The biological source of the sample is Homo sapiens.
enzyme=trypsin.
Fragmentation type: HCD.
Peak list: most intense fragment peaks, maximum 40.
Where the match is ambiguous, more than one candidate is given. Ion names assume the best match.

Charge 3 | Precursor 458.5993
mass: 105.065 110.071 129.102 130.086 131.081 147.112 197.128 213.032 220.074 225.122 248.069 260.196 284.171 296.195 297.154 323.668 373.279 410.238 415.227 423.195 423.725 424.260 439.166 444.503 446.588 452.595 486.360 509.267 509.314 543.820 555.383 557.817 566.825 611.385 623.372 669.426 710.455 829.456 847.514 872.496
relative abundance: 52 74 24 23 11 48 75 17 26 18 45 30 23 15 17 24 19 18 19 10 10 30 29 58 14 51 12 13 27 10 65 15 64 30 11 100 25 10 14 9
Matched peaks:
110.071: Imm-H
566.825: y10++
452.595: precursor-H2O+++
147.112: y1
611.385: y5
424.260: y7++
509.314: y9++
710.455: y6
129.102: y1-H2O
323.668: b6-H2O++
284.171: y2
130.086: y1-NH3
225.122: b2-NH3
557.817: y10-H2O++
847.514: y7
509.267: b5-H2O
623.372: y11++
423.725: b8-H2O++
423.195: internal-DGIH
Proposed sequence: QLDGIHVTILHK (confidence 99%)
Formula: C62H104N18O17; Theoretical neutral mass: 1372.7827 Da; Intensity explained: 45%; Organism: Homo sapiens; Precursor neutral mass: 1372.776 Da; Order not shown by the fragments: G4-I5, T8-L10